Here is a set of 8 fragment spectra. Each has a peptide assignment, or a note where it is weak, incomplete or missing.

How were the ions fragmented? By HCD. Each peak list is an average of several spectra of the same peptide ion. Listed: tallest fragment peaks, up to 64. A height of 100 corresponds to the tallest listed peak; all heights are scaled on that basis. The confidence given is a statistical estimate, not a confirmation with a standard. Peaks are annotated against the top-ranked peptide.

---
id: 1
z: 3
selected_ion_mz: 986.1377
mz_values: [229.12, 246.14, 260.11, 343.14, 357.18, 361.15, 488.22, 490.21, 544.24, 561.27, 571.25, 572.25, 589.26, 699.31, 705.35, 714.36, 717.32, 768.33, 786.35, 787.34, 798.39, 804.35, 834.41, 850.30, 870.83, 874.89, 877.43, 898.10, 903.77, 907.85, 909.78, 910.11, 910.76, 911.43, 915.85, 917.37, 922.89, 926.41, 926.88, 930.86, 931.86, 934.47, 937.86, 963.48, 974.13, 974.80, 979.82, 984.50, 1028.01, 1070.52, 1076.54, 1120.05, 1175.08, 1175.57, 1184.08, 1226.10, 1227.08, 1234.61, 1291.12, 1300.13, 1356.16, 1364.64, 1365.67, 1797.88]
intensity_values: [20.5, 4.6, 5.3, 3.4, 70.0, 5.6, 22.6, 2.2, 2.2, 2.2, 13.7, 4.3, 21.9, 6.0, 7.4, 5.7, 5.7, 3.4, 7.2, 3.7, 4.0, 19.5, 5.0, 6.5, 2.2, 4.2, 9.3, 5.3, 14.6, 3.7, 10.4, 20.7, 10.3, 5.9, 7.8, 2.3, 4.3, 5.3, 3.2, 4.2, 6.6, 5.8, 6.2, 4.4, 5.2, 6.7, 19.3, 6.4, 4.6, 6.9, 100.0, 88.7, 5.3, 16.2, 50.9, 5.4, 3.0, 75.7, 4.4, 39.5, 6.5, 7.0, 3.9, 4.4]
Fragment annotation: 768.33 y7, 705.35 y13^2+, 798.39 y15^2+, 877.43 y17^2+, 984.50 y19^2+, 1028.01 y20^2+, 1076.54 y21^2+, 1120.05 y22^2+, 1364.64 y26^2+, 910.11 y26^3+, 229.12 b2, 357.18 b3, 488.22 b4, 589.26 b5, 1175.57 y23-H2O^2+, 1226.10 y24-H2O^2+, 571.25 b5-H2O, 561.27 a5, 260.11 internal QM, 343.14 internal QMT-H2O, 361.15 internal QMT
Potential peptides:
* DIQMTQ(+0.98)SPSTLSASVGDRVTITC(+57.02)SASSR [more likely than not]
* DIQ(+0.98)MTQSPSTLSASVGDRVTITC(+57.02)SASSR [less likely]
The site of the modification is ambiguous.

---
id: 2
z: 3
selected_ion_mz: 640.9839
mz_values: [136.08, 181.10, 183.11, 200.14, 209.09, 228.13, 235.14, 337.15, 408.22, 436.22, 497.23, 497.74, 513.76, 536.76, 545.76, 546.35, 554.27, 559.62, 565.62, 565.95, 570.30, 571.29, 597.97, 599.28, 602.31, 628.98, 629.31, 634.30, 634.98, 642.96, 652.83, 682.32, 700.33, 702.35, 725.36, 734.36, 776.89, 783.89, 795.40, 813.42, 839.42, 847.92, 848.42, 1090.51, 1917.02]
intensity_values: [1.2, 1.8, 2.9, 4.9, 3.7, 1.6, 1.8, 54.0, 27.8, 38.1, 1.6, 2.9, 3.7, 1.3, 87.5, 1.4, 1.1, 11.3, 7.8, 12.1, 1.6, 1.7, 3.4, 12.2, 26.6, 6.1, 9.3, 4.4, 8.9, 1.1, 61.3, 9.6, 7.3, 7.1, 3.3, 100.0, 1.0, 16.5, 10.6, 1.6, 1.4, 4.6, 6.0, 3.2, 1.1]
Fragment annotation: 497.23 y8^2+, 1090.51 y9, 545.76 y9^2+, 602.31 y10^2+, 652.83 y11^2+, 734.36 y12^2+, 783.89 y13^2+, 847.92 y14^2+, 565.62 y14^3+, 597.97 y15^3+, 536.76 y9-H2O^2+, 725.36 y12-H2O^2+, 209.09 b2-H2O, 337.15 b3-H2O, 436.22 b4-H2O, 599.28 b5-H2O, 700.33 b6-H2O, 813.42 b7-H2O, 634.98 prec-H2O^3+, 200.14 internal QV-CO, 228.13 internal QV, 136.08 immonium Y, 565.95 y14^3+ M+1, 848.42 y14^2+ M+1
Potential peptides:
* EPQVYTLPPSREEMTK(+15.99) [highly likely]
Elemental formula: C83H133N21O29S; Residues the ladder does not order: P9-K16

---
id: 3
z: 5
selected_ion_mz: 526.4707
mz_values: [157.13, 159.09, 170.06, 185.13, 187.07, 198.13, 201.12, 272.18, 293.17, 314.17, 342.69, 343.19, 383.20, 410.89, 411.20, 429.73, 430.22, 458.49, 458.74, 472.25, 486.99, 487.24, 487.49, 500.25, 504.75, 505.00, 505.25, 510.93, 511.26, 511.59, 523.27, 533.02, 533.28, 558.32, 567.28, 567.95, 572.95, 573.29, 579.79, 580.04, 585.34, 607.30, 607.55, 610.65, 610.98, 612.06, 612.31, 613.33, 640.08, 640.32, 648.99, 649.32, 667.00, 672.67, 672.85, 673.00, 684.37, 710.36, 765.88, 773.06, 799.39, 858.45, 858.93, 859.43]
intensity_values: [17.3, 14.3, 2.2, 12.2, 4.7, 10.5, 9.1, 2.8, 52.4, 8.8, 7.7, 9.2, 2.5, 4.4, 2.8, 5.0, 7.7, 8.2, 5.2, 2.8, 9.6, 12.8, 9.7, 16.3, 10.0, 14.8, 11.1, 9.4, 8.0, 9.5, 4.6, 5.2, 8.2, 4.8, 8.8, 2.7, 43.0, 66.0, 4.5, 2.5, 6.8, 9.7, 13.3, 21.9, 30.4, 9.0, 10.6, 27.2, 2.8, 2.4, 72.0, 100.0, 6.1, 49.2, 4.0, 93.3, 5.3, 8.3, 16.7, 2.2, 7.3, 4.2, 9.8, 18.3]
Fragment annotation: 558.32 y5, 858.45 y7, 429.73 y7^2+, 672.85 y11^2+, 765.88 y12^2+, 510.93 y12^3+, 858.93 y13^2+, 572.95 y13^3+, 610.65 y14^3+, 648.99 y15^3+, 672.67 y16^3+, 710.36 y17^3+, 185.13 b2, 314.17 b3, 500.25 b4, 613.33 b5, 684.37 b6, 799.39 b7, 157.13 a2, 472.25 a4, 585.34 a5, 487.24 internal DDKK, 159.09 immonium W, 511.26 y12^3+ M+1, 511.59 y12^3+ M+2, 573.29 y13^3+ M+1, 610.98 y14^3+ M+1, 649.32 y15^3+ M+1, 673.00 y16^3+ M+1, 859.43 y13^2+ M+1
Potential peptides:
* ALEWLADIWWDDKKHYNPSLK [almost certain]
Elemental formula: C125H178N30O33; Residues the ladder does not order: A1-L2, D11-K14, H15-Y16, N17-K21

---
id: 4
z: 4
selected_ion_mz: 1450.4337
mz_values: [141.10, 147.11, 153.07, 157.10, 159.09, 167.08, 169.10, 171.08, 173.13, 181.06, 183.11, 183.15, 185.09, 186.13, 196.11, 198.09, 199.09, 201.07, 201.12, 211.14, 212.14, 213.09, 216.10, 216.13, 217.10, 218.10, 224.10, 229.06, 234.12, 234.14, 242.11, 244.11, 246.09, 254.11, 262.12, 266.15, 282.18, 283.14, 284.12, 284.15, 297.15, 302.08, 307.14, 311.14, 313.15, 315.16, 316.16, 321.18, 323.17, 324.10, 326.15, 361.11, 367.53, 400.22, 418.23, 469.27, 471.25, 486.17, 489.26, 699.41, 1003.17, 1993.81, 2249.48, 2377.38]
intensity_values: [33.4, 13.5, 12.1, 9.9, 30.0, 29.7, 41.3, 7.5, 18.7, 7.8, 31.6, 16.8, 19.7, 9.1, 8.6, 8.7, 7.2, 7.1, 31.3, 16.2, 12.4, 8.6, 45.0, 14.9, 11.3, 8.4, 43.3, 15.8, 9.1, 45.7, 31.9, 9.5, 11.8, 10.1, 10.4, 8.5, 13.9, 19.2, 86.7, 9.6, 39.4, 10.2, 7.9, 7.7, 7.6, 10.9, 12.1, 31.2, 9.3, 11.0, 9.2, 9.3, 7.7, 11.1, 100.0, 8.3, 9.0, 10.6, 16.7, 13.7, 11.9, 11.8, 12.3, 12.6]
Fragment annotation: 147.11 y1, 234.14 y2, 321.18 y3, 418.23 y4, 489.26 y5, 699.41 y7, 201.12 b2, 315.16 b3, 216.13 y2-H2O, 400.22 y4-H2O, 471.25 y5-H2O, 183.11 b2-H2O, 297.15 b3-H2O, 173.13 a2, 224.10 internal GPS-H2O, 242.11 internal GPS, 282.18 internal PLA, 284.12 internal DPA, 361.11 internal NMD, 159.09 immonium W
Potential peptides:
* VTNMDPADTATYYC(+57.02)ARDMIFNFYFDVWGQGTTVTVSSASTKGPSVFPLAPSSK [about even]

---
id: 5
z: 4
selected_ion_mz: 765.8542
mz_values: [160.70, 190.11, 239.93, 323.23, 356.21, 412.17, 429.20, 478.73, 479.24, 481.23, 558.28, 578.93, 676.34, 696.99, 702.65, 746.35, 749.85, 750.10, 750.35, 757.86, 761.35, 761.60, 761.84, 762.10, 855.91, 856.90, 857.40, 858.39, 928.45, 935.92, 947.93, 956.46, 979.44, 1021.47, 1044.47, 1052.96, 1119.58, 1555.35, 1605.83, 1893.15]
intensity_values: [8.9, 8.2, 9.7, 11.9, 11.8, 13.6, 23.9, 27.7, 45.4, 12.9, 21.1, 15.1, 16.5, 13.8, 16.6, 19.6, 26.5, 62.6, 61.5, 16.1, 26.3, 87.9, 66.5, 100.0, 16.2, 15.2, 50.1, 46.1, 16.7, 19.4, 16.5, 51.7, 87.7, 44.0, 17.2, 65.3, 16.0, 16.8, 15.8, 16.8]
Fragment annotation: 676.34 y5, 855.91 y14^2+, 935.92 y15^2+, 979.44 y16^2+, 1052.96 y17^2+, 558.28 b4, 857.40 b7, 429.20 b7^2+, 956.46 b8, 478.73 b8^2+, 1044.47 y17-NH3^2+, 749.85 prec-CH4SO^4+, 761.35 prec-H2O^4+, 761.60 prec-NH3^4+, 750.10 prec-CH4SO^4+ M+1, 750.35 prec-CH4SO^4+ M+2, 761.84 prec-NH3^4+ M+1, 762.10 prec-NH3^4+ M+2, 858.39 b7 M+1
Potential peptides:
* SRWQQGNVFSC(+57.02)SVM(+15.99)HEALHNHYTQK [about even]
* SRWQQGNVFSC(+57.02)SVMH(+15.99)EALHNHYTQK [less likely]
* SRWQQGNVFSC(+57.02)SVMHEALH(+15.99)NHYTQK [less likely]
The site of the modification is ambiguous.

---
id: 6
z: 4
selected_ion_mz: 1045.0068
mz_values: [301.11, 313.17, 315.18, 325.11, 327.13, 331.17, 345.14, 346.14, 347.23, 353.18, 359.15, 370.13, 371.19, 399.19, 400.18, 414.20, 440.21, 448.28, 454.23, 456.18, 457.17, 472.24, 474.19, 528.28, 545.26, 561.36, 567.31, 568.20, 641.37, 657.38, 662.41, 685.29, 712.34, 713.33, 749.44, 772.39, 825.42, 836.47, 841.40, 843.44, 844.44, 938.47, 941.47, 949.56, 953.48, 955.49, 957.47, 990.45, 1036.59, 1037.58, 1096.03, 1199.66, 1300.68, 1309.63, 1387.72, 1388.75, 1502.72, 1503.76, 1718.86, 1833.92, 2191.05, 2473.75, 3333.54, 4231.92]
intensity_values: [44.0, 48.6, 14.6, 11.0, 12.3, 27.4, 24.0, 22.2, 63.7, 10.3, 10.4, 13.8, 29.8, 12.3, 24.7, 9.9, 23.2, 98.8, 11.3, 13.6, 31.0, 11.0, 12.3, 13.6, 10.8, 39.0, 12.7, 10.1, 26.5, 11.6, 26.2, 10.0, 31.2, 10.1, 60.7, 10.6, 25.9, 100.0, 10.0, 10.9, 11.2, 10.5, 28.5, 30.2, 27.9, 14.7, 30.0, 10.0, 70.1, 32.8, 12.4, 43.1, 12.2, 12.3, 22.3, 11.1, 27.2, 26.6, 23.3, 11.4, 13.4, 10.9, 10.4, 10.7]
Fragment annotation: 347.23 y3, 448.28 y4, 561.36 y5, 662.41 y6, 749.44 y7, 836.47 y8, 949.56 y9, 1036.59 y10, 1199.66 y11, 1300.68 y12, 1387.72 y13, 1502.72 y14, 2191.05 y20, 1096.03 y20^2+, 414.20 b3, 657.38 b5, 772.39 b6, 957.47 b8, 301.11 internal DNA, 327.13 internal SQE-H2O, 331.17 internal WK(+15.99), 345.14 internal SQE, 346.14 internal SGNS, 359.15 internal TEQ, 400.18 internal VDNA, 474.19 internal TEQD
Potential peptides:
* VQWK(+15.99)VDNALQSGNSQESVTEQDSKDSTYSLSSTLTLSK [highly likely]
Elemental formula: C175H282N48O70; Residues the ladder does not order: V1-W3, K4-V5, N7-A8, L9-V18, T19-K24, L36-K38

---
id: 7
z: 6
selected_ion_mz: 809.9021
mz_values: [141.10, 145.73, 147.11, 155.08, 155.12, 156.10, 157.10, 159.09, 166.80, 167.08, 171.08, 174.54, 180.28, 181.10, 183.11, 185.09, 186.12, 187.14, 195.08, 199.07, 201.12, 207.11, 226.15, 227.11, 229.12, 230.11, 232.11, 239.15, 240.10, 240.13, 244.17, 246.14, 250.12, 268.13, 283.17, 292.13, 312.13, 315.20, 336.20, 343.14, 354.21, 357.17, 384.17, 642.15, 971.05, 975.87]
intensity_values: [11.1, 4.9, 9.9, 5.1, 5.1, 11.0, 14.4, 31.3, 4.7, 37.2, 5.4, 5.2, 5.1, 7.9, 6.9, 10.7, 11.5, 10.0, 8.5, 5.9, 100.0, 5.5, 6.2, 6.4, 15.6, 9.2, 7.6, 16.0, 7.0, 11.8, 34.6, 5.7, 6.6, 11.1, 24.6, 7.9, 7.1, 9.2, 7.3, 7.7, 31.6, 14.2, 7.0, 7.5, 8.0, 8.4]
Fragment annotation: 147.11 y1, 244.17 y2, 315.20 y3, 229.12 b2, 357.17 b3, 226.15 y2-H2O, 201.12 a2, 283.17 internal KPG, 354.21 internal QKP, 159.09 immonium W
Potential peptides:
* DIQMTQSPSTLSASVGDRVTITC(+57.02)SASSRVGYMHWYQQKPGKAPK [about even]

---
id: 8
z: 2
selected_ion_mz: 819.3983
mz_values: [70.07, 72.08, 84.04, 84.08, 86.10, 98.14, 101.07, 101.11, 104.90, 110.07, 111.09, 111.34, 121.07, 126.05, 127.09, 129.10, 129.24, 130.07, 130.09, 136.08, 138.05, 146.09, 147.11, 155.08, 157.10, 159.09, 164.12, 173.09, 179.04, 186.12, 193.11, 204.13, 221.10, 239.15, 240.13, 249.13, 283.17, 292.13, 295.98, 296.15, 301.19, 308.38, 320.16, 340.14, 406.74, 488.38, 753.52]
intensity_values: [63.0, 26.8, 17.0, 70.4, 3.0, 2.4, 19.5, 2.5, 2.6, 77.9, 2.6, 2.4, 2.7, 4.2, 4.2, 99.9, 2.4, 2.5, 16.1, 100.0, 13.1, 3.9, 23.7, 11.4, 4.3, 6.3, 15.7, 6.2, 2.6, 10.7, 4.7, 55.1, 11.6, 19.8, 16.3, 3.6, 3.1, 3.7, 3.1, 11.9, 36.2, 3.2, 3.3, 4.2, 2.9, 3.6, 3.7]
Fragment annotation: 147.11 y1, 204.13 y2, 301.19 y3, 157.10 b2, 320.16 b3, 130.09 y1-NH3, 186.12 y2-H2O, 283.17 y3-H2O, 129.10 a2, 127.09 internal PG-CO, 155.08 internal PG, 292.13 internal YQ, 70.07 immonium P, 72.08 immonium V, 84.04 immonium Q-NH3, 84.08 immonium K-NH3, 101.07 immonium Q, 101.11 immonium K, 110.07 immonium H, 136.08 immonium Y, 159.09 immonium W
Potential peptides:
* VGYMHWYQQK(+15.99)PGK [highly likely]
Elemental formula: C76H108N20O19S; Residues the ladder does not order: V1-G2, M4-K10